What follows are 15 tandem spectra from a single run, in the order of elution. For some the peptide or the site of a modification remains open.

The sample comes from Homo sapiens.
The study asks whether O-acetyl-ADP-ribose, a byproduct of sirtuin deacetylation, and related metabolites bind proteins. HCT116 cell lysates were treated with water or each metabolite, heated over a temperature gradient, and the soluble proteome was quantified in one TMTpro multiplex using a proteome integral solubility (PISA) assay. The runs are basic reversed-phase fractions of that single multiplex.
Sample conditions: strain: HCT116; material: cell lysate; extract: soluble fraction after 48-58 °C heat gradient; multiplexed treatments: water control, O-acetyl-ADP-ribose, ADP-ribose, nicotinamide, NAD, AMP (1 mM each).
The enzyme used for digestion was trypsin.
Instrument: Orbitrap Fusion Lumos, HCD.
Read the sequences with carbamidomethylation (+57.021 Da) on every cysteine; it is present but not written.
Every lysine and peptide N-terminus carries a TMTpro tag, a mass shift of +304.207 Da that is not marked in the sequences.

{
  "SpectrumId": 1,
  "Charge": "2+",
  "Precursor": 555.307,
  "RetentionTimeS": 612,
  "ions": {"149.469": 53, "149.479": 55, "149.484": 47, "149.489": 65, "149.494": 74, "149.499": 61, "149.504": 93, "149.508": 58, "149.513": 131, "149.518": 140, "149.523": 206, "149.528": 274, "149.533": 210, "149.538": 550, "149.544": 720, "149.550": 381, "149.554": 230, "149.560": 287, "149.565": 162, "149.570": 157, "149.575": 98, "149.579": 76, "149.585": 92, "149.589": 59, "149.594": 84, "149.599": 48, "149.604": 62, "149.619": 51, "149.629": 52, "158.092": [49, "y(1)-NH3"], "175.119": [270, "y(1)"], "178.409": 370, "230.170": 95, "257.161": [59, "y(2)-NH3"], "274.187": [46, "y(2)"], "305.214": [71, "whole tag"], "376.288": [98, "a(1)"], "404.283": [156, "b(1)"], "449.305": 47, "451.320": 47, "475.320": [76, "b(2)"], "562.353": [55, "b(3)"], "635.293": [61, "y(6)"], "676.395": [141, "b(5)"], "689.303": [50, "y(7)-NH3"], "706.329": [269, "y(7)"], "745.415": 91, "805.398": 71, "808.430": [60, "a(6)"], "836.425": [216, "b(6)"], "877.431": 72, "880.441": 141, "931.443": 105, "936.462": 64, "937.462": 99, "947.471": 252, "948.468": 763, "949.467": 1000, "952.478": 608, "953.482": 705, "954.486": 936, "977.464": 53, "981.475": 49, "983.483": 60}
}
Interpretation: VASGGCVR (prob. 0.80)

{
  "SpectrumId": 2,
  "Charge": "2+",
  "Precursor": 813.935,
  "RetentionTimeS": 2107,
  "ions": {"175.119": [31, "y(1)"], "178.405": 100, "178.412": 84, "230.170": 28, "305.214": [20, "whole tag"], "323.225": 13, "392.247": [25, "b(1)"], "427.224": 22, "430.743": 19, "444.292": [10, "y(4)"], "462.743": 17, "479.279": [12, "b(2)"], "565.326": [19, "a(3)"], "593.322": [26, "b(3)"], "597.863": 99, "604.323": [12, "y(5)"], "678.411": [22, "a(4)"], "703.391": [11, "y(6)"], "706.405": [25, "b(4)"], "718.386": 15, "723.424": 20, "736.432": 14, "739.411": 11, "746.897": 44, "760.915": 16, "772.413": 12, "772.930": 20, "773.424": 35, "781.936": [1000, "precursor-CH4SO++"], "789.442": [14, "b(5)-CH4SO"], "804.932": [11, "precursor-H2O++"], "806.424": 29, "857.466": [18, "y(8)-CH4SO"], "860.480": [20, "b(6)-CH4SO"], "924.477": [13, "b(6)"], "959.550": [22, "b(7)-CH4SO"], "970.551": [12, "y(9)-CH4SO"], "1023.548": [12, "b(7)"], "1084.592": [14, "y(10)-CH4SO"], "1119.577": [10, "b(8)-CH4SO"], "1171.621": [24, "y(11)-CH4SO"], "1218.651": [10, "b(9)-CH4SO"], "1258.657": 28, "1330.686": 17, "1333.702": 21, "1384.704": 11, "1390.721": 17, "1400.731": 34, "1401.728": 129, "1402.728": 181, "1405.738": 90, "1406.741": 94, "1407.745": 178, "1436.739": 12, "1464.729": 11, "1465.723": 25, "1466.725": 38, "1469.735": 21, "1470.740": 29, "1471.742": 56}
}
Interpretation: SSNLM(ox)AVCVLGR (prob. 0.90)
Calculated monoisotopic mass: 1625.8554 Da
Explained intensity: 47%
Protein match: Insulin-degrading enzyme (IDE, P14735)
Protein's organism: Homo sapiens

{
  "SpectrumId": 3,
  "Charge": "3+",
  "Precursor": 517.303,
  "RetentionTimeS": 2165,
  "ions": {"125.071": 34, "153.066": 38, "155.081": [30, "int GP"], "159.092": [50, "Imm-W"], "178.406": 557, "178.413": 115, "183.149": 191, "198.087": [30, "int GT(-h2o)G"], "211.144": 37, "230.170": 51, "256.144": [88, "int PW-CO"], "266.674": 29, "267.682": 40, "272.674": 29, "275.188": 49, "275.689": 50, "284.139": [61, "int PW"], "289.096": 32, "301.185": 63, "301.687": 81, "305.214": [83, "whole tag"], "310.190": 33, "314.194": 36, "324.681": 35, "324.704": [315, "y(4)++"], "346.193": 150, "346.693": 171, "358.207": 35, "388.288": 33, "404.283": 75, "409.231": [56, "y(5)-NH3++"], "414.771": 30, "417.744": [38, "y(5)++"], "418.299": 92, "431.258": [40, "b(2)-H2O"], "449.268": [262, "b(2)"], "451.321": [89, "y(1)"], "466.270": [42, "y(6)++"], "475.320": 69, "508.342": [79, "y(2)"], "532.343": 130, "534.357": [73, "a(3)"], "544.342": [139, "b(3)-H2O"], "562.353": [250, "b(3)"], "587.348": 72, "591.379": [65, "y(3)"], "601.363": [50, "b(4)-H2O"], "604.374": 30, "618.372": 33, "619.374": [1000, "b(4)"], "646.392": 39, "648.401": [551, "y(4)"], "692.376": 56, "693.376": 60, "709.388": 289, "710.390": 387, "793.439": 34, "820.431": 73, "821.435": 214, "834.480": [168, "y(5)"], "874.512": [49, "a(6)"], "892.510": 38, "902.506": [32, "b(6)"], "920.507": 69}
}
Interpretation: GSLGPWGT(-h2o)GK (prob. 0.90)
Calculated monoisotopic mass: 1548.8910 Da
Explained intensity: 50%
Protein match: SH3 and PX domain-containing protein 2B (SH3PXD2B, A1X283)
Protein's organism: Homo sapiens

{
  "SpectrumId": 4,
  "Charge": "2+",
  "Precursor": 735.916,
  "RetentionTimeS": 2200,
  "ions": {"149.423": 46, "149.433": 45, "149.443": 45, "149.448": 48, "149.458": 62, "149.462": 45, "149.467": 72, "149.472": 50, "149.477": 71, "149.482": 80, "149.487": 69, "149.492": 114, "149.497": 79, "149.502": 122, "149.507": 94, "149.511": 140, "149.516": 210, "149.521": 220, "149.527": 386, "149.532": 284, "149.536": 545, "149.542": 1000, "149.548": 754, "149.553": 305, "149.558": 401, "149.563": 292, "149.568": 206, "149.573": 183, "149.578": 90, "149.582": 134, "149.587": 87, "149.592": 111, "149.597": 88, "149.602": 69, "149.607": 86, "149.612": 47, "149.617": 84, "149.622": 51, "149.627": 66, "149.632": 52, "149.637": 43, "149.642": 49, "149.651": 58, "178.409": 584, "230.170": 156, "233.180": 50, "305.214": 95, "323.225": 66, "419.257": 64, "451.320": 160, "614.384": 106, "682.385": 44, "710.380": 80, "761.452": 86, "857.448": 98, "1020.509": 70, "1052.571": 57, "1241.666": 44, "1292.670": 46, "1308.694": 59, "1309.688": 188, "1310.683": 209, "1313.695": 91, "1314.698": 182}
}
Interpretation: unassigned

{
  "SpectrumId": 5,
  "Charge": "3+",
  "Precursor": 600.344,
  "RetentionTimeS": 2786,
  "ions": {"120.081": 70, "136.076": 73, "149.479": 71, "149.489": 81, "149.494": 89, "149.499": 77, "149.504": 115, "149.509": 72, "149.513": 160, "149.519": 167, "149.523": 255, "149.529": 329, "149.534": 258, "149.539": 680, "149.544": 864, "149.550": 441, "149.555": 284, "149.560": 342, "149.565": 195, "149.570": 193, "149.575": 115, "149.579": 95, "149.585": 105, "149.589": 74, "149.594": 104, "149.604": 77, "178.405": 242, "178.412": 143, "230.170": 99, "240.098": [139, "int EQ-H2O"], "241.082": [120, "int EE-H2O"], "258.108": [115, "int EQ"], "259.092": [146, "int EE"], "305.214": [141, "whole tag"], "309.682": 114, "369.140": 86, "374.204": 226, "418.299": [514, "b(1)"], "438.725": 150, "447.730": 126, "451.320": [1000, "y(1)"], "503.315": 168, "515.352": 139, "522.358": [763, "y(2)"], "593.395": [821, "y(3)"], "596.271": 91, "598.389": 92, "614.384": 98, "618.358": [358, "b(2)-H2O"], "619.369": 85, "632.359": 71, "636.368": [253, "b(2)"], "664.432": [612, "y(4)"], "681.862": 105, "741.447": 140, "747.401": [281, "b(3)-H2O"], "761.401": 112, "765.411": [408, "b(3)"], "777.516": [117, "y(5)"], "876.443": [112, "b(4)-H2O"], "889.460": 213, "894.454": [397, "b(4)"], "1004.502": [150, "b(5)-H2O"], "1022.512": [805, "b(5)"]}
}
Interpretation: LW(diox)EEQLAAAK (prob. 0.90)
Calculated monoisotopic mass: 1798.0122 Da
Explained intensity: 48%
Protein match: Glucosidase 2 subunit beta (PRKCSH, P14314)
Protein's organism: Homo sapiens

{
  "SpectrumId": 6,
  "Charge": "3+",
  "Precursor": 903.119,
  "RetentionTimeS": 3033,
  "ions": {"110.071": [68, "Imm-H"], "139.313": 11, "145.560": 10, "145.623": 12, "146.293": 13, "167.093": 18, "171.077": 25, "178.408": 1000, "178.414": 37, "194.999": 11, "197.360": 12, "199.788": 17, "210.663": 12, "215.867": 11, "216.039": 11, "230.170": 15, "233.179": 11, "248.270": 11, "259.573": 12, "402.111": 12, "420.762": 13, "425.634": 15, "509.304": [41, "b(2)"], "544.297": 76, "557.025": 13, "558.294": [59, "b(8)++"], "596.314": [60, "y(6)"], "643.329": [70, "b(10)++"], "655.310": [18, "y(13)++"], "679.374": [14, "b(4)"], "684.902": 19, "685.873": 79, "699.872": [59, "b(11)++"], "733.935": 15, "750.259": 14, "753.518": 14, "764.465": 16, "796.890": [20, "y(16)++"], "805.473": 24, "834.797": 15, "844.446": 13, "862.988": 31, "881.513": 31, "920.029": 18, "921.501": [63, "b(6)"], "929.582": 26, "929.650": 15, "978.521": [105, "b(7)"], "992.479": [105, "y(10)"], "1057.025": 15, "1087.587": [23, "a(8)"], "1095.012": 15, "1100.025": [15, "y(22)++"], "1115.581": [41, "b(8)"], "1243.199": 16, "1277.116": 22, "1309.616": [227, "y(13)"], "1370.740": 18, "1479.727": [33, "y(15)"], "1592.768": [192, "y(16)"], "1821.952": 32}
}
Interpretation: GFP(ox)GLEGHP(ox)GLP(ox)GFP(ox)GPEGPP(ox)GPR (prob. 0.30)

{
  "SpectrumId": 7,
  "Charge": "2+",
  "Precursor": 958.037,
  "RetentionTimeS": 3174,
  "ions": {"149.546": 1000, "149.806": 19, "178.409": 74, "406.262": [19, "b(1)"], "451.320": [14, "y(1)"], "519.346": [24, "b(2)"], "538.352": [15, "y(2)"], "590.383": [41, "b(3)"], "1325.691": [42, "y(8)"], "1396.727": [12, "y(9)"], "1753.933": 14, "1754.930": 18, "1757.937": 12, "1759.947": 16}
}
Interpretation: TLAPTW(diox)EELSK (prob. 0.35)

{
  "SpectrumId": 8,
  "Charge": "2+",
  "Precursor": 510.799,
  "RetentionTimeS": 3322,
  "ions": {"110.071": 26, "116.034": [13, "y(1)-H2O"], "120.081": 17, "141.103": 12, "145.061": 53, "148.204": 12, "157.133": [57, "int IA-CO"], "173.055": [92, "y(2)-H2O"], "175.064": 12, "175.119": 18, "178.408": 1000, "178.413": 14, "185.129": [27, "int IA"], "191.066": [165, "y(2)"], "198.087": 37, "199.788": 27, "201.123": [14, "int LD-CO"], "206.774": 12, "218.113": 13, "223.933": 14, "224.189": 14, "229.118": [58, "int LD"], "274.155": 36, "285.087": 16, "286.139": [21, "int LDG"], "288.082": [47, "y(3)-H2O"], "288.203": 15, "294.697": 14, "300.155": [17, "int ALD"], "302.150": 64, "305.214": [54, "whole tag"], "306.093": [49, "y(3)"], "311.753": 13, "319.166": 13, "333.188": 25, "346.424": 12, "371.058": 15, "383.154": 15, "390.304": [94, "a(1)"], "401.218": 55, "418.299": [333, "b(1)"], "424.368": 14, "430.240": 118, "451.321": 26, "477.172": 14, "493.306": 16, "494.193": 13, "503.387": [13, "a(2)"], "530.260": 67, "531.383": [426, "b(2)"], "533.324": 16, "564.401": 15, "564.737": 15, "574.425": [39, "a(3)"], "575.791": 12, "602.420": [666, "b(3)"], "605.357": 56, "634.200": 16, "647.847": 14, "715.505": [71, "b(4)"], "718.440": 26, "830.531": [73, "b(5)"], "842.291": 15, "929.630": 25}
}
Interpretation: IIALDGD (prob. 0.90)
Calculated monoisotopic mass: 1019.5824 Da
Explained intensity: 53%
Protein match: Transketolase (TKT, P29401)
Protein's organism: Homo sapiens

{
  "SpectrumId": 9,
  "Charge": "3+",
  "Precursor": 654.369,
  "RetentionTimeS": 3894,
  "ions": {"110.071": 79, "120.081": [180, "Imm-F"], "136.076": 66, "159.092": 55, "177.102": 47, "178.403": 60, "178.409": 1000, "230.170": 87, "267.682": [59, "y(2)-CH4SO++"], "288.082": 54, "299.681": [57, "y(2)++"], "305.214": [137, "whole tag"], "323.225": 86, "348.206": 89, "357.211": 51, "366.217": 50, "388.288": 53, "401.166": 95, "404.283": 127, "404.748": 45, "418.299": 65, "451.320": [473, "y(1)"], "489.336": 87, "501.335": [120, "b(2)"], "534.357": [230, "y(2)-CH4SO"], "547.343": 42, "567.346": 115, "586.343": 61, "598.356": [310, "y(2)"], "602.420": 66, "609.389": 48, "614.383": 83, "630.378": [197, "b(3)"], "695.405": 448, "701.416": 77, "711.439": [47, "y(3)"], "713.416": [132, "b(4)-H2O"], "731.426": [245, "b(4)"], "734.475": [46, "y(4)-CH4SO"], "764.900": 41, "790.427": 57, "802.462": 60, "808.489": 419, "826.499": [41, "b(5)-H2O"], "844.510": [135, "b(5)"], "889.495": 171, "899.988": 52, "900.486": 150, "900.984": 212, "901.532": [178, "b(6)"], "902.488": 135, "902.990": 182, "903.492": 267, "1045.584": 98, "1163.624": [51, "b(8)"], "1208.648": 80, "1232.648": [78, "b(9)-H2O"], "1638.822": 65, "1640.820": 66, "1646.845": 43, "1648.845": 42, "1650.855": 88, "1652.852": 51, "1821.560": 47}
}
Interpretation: PVETIGFDSIM(ox)K (prob. 0.98)
Calculated monoisotopic mass: 1960.0836 Da
Explained intensity: 33%
Protein match: Tubulin-specific chaperone E (TBCE, Q15813)
Protein's organism: Homo sapiens

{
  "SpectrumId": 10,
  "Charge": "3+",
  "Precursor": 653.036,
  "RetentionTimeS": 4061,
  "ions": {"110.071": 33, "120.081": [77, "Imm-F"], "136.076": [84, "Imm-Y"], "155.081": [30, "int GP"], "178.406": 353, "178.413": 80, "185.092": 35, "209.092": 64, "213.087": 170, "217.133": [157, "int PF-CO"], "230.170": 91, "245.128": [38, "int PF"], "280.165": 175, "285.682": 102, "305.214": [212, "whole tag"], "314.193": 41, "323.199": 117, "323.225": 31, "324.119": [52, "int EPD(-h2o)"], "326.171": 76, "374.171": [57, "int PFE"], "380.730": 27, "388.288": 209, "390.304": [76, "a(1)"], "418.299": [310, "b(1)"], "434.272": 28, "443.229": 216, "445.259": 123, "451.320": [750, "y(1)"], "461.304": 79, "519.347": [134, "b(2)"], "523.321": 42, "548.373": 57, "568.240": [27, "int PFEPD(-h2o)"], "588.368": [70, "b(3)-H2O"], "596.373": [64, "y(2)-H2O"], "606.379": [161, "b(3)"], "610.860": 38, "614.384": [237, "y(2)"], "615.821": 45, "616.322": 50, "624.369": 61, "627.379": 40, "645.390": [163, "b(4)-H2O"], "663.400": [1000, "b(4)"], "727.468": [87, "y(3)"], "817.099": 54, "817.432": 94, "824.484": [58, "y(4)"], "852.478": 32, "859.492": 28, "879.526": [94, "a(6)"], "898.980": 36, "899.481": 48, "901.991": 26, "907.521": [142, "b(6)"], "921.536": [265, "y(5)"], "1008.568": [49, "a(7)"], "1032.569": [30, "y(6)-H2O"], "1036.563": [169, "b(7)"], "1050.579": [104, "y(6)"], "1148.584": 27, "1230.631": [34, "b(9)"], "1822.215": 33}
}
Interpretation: ITSGPFEPD(-h2o)LYK (prob. 0.90)
Calculated monoisotopic mass: 1956.0854 Da
Explained intensity: 63%
Protein match: Proliferation-associated protein 2G4 (PA2G4, Q9UQ80)
Protein's organism: Homo sapiens

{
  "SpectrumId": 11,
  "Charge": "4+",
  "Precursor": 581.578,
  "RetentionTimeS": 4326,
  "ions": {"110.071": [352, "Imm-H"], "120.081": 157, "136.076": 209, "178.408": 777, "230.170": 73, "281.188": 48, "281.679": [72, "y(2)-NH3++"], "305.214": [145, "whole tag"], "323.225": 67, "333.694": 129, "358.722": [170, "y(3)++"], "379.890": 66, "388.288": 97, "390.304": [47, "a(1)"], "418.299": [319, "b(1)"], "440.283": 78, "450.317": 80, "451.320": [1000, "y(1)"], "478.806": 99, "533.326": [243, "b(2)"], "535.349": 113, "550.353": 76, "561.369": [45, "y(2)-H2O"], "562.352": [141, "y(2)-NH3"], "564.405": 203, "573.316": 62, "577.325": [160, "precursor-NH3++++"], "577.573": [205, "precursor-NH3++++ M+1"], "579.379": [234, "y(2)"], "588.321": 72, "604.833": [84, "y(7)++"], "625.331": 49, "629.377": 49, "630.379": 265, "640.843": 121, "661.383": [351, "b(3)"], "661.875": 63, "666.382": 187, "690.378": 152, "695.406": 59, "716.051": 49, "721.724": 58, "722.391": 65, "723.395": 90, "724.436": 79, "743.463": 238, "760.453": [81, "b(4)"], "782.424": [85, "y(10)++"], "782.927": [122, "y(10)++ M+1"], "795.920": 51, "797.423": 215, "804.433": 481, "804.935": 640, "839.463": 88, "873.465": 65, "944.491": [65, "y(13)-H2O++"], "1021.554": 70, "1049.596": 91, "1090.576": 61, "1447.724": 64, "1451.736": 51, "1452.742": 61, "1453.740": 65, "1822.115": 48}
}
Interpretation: IDQVNQLLELDHQK plus a sodium ion in place of a proton (+21.982 Da), site not determined (prob. 0.90)
Protein match: COP9 signalosome complex subunit 2 (COPS2, P61201)
Protein's organism: Homo sapiens

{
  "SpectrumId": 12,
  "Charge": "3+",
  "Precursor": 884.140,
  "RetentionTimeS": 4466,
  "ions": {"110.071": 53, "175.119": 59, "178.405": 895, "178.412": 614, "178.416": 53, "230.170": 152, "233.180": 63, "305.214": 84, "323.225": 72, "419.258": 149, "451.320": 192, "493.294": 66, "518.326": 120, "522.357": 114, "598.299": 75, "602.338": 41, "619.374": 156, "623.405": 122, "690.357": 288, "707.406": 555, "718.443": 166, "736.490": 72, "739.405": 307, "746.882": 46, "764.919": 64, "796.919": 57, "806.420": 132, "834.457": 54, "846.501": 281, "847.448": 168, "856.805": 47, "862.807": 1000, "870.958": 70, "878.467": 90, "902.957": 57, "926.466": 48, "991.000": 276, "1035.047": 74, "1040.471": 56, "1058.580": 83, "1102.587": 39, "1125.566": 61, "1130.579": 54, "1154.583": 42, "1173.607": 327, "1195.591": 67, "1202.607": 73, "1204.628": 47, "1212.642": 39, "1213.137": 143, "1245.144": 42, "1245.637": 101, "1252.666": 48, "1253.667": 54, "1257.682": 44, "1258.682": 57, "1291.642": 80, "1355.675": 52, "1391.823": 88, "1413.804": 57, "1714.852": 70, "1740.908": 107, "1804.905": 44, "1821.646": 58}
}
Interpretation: unassigned

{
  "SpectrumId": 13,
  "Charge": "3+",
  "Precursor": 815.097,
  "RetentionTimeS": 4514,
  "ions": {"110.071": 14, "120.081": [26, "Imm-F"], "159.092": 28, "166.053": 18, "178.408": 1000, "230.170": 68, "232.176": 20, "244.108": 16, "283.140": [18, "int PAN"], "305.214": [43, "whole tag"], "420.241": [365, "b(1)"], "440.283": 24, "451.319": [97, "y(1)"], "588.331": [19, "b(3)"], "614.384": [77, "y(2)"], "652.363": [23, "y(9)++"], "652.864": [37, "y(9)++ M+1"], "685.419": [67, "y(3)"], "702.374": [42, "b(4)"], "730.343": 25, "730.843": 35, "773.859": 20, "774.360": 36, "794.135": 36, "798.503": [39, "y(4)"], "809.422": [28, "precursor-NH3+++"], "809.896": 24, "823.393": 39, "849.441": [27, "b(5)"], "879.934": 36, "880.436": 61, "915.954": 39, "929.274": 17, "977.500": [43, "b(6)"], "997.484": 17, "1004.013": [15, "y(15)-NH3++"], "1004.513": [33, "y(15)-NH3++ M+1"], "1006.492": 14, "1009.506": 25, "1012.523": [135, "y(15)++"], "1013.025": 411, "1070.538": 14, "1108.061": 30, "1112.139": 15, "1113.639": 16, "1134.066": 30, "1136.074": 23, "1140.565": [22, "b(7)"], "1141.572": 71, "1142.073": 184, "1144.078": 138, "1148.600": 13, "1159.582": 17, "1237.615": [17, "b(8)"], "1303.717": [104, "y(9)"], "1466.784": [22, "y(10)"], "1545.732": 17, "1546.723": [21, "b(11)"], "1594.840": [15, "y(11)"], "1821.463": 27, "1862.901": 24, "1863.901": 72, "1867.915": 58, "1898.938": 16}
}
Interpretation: DPANFQYPAESVLAYK and a sodium ion in place of a proton (+21.982 Da), position not fixed by the fragments (prob. 0.90)
Protein match: NAD(P)H dehydrogenase [quinone] 1 (NQO1, P15559)
Protein's organism: Homo sapiens

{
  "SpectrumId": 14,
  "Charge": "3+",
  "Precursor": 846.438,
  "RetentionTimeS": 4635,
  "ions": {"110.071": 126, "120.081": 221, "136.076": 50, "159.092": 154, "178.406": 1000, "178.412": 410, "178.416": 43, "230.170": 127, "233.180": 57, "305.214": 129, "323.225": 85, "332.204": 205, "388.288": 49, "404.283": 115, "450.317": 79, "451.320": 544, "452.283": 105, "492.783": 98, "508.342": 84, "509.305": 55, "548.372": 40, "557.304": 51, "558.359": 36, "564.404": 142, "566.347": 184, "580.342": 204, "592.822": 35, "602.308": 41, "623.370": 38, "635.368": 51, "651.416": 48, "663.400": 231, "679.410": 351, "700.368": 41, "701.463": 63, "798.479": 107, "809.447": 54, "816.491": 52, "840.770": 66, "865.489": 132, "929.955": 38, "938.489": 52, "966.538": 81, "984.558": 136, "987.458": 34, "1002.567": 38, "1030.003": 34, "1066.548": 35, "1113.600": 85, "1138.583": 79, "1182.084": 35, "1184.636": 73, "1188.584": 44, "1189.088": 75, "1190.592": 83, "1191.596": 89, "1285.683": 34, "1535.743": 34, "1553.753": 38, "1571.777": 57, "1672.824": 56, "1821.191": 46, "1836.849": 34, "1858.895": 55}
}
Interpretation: no confident match

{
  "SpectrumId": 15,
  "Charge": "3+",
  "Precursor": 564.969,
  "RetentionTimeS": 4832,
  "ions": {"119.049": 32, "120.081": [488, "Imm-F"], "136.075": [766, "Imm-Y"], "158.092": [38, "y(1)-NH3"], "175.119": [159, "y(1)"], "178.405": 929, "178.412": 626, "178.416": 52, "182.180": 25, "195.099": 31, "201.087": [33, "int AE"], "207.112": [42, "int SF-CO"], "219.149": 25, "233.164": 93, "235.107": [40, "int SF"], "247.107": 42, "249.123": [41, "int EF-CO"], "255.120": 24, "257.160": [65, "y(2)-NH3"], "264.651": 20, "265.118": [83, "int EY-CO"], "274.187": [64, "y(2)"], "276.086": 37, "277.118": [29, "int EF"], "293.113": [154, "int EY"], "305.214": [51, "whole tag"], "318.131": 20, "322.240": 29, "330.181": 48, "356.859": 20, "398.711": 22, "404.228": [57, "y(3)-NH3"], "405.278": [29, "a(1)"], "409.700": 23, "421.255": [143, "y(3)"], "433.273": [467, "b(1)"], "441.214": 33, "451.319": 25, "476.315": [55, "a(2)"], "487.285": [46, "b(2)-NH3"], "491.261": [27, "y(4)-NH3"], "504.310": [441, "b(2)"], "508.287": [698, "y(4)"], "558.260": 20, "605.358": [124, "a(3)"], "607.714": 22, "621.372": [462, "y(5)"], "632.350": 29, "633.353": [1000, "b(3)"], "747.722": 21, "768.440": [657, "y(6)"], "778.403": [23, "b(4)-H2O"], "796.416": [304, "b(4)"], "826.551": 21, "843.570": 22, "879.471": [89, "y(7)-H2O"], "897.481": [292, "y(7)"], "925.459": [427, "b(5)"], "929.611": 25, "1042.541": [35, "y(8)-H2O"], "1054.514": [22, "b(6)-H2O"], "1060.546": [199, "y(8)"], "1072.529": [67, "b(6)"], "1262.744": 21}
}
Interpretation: QAEYEFLSFVR (prob. 0.99)
Calculated monoisotopic mass: 1691.8844 Da
Explained intensity: 77%
Protein match: Oligoribonuclease, mitochondrial (REXO2, Q9Y3B8)
Protein's organism: Homo sapiens